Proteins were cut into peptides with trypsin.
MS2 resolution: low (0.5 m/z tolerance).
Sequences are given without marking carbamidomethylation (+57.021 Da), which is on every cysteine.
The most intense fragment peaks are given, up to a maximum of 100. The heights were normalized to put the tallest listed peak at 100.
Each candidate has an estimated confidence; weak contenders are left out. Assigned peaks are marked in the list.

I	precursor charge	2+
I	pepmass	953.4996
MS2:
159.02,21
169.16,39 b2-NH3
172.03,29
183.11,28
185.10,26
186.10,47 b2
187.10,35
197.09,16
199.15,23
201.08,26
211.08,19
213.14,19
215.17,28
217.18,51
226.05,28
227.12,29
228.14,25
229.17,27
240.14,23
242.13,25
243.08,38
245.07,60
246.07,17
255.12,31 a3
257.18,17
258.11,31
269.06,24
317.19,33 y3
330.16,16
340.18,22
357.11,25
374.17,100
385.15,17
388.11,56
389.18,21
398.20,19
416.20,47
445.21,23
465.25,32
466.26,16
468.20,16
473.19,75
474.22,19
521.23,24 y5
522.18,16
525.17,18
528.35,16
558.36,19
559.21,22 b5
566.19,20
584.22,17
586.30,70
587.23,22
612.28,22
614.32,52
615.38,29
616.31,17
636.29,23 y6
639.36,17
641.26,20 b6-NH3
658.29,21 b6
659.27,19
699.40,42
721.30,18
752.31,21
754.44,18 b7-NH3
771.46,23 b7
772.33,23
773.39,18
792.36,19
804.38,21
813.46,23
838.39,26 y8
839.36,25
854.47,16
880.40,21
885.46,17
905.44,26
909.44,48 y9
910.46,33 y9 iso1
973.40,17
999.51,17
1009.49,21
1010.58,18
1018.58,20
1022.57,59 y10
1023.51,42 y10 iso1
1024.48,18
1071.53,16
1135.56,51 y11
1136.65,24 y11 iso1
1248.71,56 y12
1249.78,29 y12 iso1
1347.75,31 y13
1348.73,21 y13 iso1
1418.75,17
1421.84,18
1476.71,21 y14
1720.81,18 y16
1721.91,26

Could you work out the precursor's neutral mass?
Mass (neutral) 1904.985 Da, computed as (m/z − 1.00728) × 2.

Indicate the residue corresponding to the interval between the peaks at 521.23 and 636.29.
They sit 115.06 apart, and that matches aspartate (D) (residue mass 115.03).

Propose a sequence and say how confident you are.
{"GQPFEVLIIASDDGFKAV": "98%"}

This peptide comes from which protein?
Galectin-7 (LGALS7, P47929), residues 84 to 101.

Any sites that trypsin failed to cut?
1 missed: after K16.

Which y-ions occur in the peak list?
y3, y5, y6, y8, y9, y10, y11, y12, y13, y14 and y16.